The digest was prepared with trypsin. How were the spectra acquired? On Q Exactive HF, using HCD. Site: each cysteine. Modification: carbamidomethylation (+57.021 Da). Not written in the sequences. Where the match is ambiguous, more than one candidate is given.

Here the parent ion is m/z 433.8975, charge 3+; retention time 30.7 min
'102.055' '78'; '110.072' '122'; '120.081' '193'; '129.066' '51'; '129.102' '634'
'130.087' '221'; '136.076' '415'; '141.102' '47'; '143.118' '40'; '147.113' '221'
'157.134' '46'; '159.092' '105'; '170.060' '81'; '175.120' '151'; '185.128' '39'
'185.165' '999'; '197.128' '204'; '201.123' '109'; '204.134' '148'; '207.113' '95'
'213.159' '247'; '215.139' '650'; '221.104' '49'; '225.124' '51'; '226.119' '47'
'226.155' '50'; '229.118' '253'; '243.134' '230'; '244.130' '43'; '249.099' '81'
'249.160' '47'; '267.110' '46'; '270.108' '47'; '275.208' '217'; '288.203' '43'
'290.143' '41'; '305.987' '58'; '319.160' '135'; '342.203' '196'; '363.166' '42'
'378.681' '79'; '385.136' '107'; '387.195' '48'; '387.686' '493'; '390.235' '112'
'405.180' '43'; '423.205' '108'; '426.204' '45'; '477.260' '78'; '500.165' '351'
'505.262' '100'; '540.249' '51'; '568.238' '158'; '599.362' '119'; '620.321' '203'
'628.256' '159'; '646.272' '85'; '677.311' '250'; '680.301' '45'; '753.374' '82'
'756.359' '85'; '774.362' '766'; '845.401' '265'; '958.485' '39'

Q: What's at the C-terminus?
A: Lysine (K).

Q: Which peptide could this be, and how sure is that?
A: LVEIAPGDN(deam)DKK
Confidence in the match: high, 99%
Close rivals: nothing close

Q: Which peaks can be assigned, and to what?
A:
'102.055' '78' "Imm-E"; '110.072' '122' "none"; '120.081' '193' "none"; '129.066' '51' "none"; '129.102' '634' "y1-H2O"
'130.087' '221' "y1-NH3"; '136.076' '415' "none"; '141.102' '47' "none"; '143.118' '40' "none"; '147.113' '221' "y1"
'157.134' '46' "int IA-CO"; '159.092' '105' "none"; '170.060' '81' "none"; '175.120' '151' "none"; '185.128' '39' "int IA"
'185.165' '999' "a2"; '197.128' '204' "none"; '201.123' '109' "int VE-CO"; '204.134' '148' "none"; '207.113' '95' "none"
'213.159' '247' "b2"; '215.139' '650' "int EI-CO"; '221.104' '49' "none"; '225.124' '51' "int EI-H2O"; '226.119' '47' "int APG"
'226.155' '50' "none"; '229.118' '253' "int VE"; '243.134' '230' "int EI"; '244.130' '43' "y4-H2O²⁺"; '249.099' '81' "none"
'249.160' '47' "none"; '267.110' '46' "none"; '270.108' '47' "int PGD"; '275.208' '217' "y2"; '288.203' '43' "none"
'290.143' '41' "none"; '305.987' '58' "none"; '319.160' '135' "none"; '342.203' '196' "b3"; '363.166' '42' "none"
'378.681' '79' "y7-H2O²⁺"; '385.136' '107' "int PGDN(deam)"; '387.195' '48' "none"; '387.686' '493' "y7²⁺"; '390.235' '112' "y3"
'405.180' '43' "none"; '423.205' '108' "y8²⁺"; '426.204' '45' "none"; '477.260' '78' "none"; '500.165' '351' "int PGDN(deam)D"
'505.262' '100' "y4"; '540.249' '51' "none"; '568.238' '158' "none"; '599.362' '119' "none"; '620.321' '203' "none"
'628.256' '159' "int PGDN(deam)DK"; '646.272' '85' "none"; '677.311' '250' "y6"; '680.301' '45' "none"; '753.374' '82' "none"
'756.359' '85' "y7-H2O"; '774.362' '766' "y7"; '845.401' '265' "y8"; '958.485' '39' "y9"

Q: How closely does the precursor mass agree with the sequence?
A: The calculated value is m/z 433.8979, and the resulting error is -0.9 ppm.

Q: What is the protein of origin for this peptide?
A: 4-aminobutyrate aminotransferase (gabT, Q185U6), residues 98 to 109.

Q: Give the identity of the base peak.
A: m/z 185.165, ion a2, the first 2 residues (LV), charge 1+, minus CO.

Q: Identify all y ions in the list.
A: y1, y2, y3, y4, y6, y7, y8 and y9.